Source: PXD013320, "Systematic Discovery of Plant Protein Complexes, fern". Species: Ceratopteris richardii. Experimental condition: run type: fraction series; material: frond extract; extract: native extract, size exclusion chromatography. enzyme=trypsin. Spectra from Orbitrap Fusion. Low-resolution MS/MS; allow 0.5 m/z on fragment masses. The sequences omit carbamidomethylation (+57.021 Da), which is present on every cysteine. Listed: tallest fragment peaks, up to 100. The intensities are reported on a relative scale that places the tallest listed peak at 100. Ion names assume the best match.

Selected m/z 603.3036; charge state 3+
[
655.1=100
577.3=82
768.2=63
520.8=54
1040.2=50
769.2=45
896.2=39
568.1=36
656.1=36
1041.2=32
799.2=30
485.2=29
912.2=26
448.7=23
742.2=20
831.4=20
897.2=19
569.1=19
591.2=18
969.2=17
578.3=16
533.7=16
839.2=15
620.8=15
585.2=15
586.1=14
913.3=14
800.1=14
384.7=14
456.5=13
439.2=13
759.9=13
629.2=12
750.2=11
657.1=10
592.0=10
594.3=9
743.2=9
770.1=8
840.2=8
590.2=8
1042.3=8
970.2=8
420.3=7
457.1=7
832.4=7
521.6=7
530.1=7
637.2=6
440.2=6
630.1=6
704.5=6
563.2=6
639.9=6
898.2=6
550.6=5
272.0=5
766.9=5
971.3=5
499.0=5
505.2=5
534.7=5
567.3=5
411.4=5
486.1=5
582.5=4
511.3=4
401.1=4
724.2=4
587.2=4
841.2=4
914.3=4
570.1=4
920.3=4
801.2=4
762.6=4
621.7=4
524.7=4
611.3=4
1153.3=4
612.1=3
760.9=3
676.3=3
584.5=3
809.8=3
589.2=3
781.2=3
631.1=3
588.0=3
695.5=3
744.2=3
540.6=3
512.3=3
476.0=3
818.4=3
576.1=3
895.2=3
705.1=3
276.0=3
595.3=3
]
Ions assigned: 276.0 -> y2 | 568.1 -> y4 | 655.1 -> y5 | 768.2 -> y6 | 384.7 -> y6^2+ | 839.2 -> y7 | 896.2 -> y8 | 448.7 -> y8^2+ | 505.2 -> y9^2+ | 533.7 -> y10^2+ | 590.2 -> y11^2+ | 818.4 -> y15^2+ | 272.0 -> b3 | 401.1 -> b4 | 530.1 -> b5 | 629.2 -> b6 | 742.2 -> b7 | 799.2 -> b8 | 912.2 -> b9 | 456.5 -> b9^2+ | 969.2 -> b10 | 485.2 -> b10^2+ | 1040.2 -> b11 | 520.8 -> b11^2+ | 1153.3 -> b12 | 577.3 -> b12^2+ | 620.8 -> b13^2+ | 831.4 -> b16^2+ | 750.2 -> y6-18 | 759.9 -> y14-18^2+ | 724.2 -> b7-18 | 781.2 -> b8-18 | 630.1 -> b6 M+1 | 656.1 -> y5 M+1 | 743.2 -> b7 M+1 | 800.1 -> b8 M+1 | 840.2 -> y7 M+1 | 897.2 -> y8 M+1 | 913.3 -> b9 M+1 | 970.2 -> b10 M+1 | 1041.2 -> b11 M+1
Putative peptide: DGVEEVLGLGALSEYEK
Confidence in the match: 0.99
Monoisotopic mass: 1806.8887 Da; Precursor mass error: +0.1 ppm; Cleavages seen: 14 of 16; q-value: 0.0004; Taxon: Ceratopteris richardii; Neutral mass: 1806.889 Da